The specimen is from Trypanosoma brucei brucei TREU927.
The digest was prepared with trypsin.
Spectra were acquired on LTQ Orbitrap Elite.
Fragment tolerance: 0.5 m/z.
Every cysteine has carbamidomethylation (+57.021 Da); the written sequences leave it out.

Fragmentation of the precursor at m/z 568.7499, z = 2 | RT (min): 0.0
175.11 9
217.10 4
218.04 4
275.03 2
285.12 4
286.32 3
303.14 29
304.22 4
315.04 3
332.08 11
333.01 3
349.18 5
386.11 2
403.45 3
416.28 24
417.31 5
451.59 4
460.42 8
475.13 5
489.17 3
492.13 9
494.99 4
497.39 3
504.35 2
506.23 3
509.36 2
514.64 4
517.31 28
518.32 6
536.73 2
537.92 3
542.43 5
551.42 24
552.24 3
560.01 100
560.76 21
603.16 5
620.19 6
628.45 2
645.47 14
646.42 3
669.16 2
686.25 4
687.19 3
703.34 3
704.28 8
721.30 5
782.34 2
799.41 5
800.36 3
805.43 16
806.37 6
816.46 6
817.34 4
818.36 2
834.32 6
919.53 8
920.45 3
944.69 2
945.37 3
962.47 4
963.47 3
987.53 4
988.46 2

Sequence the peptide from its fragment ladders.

For precursor m/z 568.7499 and charge 2+: neutral mass 1135.485 Da.

y ladder, starting at 19.018 for water plus a proton, read from the C-terminus:
y1 175.11: +156.09 = R
y2 303.14: +128.03 = K/Q
y3 416.28: +113.14 = L/I
y4 517.31: +101.03 = T
y5 645.47: +128.16 = K/Q
y6 805.43: +159.96 = C(+57.02)
y7 919.53: +114.10 = N
Remainder from the last y ion to MH+: 216.96 = perhaps C(+57.02) + G (order unknown)

The b ladder begins at 1.007 (a proton) and is read from the N-terminus:
b2 218.04: +217.03 = perhaps C(+57.02) + G (order unknown)
b3 332.08: +114.04 = N
b4 492.13: +160.05 = C(+57.02)
b5 620.19: +128.06 = K/Q
b6 721.30: +101.11 = T
b7 834.32: +113.02 = L/I
b8 962.47: +128.15 = K/Q
Going from the last b ion to the whole peptide (MH+ minus water): 156.01 = R

So far the sequence reads <217.03>NC(K/Q)TL(K/Q)R, with masses in place of the unread parts. L stands for leucine or isoleucine, which have the same mass.

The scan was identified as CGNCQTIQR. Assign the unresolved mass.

C[Carbamidomethyl]G accounts for the 217.03 gap (calc. 217.052).
Total: 1135.486 Da calculated, 1135.485 Da from the precursor.

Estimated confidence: 99%
Fragment matches: y1 +R (175.11), y2 +Q (303.14), y3 +I (416.28), y4 +T (517.31), y5 +Q (645.47), y6 +C (805.43), y7 +N (919.53), y7^2 (460.42), b2 +CG (218.04), b3 +N (332.08), b4 +C (492.13), b5 +Q (620.19), b6 +T (721.30), b7 +I (834.32), b8 +Q (962.47), y2-18 (285.12), b3-17 (315.04), b4-17 (475.13), b5-17 (603.16), b6-17 (704.28), b8-17 (945.37), parent-18^2 (560.01), y3 isotope (417.31), y4 isotope (518.32), y5 isotope (646.42), y7 isotope (920.45), b8 isotope (963.47)